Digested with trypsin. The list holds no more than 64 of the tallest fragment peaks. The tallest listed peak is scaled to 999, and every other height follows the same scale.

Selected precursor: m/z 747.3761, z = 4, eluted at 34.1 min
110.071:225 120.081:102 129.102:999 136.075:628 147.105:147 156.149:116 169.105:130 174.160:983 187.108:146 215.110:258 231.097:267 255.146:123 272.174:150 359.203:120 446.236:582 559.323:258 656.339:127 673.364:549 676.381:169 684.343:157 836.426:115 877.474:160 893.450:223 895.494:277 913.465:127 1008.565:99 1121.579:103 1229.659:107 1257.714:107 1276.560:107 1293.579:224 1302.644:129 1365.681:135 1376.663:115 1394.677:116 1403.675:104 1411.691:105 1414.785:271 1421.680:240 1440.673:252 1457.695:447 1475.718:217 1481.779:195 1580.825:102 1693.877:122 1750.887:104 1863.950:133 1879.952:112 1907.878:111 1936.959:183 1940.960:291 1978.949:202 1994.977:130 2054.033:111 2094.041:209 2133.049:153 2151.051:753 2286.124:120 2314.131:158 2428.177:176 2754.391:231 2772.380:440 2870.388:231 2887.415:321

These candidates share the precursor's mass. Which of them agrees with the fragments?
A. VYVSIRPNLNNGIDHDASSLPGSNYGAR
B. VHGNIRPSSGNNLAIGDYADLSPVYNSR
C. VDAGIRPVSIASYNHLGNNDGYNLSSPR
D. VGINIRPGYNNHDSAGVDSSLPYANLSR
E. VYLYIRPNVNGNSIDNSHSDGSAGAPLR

(C)

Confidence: secure
Peak identities:
m/z 110.071: immonium H
m/z 136.075: immonium Y
m/z 187.108: a2
m/z 215.110: y4-NH3++
m/z 255.146: y2-NH3
m/z 272.174: y2
m/z 359.203: y3
m/z 446.236: y4
m/z 559.323: y5
m/z 656.339: y6-NH3
m/z 673.364: y6
m/z 836.426: y7
m/z 877.474: b9-H2O
m/z 893.450: y8
m/z 895.494: b9
m/z 1008.565: b10
m/z 1276.560: y12-NH3
m/z 1293.579: y12
m/z 1580.825: b15
m/z 1693.877: b16
m/z 1907.878: y17
m/z 2094.041: b20
m/z 2133.049: b21-H2O
m/z 2151.051: b21
m/z 2286.124: a22
m/z 2314.131: b22
m/z 2428.177: b23
m/z 2754.391: y26-H2O
m/z 2772.380: y26
m/z 2870.388: y27-NH3
m/z 2887.415: y27